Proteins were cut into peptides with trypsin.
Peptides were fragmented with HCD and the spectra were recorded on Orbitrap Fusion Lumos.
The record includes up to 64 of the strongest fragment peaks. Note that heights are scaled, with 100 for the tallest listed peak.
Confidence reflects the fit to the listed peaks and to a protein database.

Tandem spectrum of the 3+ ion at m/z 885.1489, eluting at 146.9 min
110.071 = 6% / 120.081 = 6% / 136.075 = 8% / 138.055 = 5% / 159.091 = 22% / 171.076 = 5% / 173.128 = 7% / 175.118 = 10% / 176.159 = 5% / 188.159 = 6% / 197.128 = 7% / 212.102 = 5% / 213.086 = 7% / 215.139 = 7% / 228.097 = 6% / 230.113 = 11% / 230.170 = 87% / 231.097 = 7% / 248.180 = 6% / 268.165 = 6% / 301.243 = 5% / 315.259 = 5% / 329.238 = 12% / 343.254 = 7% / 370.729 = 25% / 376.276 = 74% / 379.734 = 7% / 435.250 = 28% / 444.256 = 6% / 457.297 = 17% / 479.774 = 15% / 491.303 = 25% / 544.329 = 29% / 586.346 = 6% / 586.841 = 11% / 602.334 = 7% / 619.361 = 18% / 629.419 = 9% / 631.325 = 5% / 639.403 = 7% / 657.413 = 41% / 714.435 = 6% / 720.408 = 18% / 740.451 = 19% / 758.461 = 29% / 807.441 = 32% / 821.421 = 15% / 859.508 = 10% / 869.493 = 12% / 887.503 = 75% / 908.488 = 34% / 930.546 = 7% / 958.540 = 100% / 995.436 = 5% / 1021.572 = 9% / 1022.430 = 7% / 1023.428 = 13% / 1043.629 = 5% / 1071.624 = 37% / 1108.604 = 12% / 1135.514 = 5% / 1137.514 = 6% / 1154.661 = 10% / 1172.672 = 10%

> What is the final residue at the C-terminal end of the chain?
It is lysine (K).

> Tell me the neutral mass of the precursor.
2652.425 Da [(m/z − 1.00728) × 3].

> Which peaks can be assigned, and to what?
- 376.276: y1 +K(+229.16)
- 491.303: y2 +D
- 619.361: y3 +Q
- 720.408: y4 +T
- 807.441: y5 +S
- 908.488: y6 +T
- 1021.572: y7 +L
- 1108.604: y8 +S
- 329.238: b1 +(+229.16)-V
- 457.297: b2 +Q
- 544.329: b3 +S
- 657.413: b4 +L
- 758.461: b5 +T
- 887.503: b6 +E
- 958.540: b7 +A
- 1071.624: b8 +L
- 1172.672: b9 +T
- 602.334: y3-NH3
- 639.403: b4-H2O
- 740.451: b5-H2O
- 869.493: b6-H2O
- 1154.661: b9-H2O
- 301.243: a1
- 629.419: a4
- 859.508: a6
- 930.546: a7
- 1043.629: a8
- 197.128: internal LT-H2O
- 212.102: internal TQ-H2O
- 213.086: internal TE-H2O
- 215.139: internal LT
- 230.113: internal TQ
- 231.097: internal TE
- 230.170: cleaved tag

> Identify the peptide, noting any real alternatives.
- (+229.16)-VQSLTEALTQSSASLTSTQDK(+229.16) (0.99)

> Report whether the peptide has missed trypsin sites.
It has none.

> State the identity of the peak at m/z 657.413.
The m/z 657.413 peak is b4, meaning the first 4 residues (VQSL), charge 1+.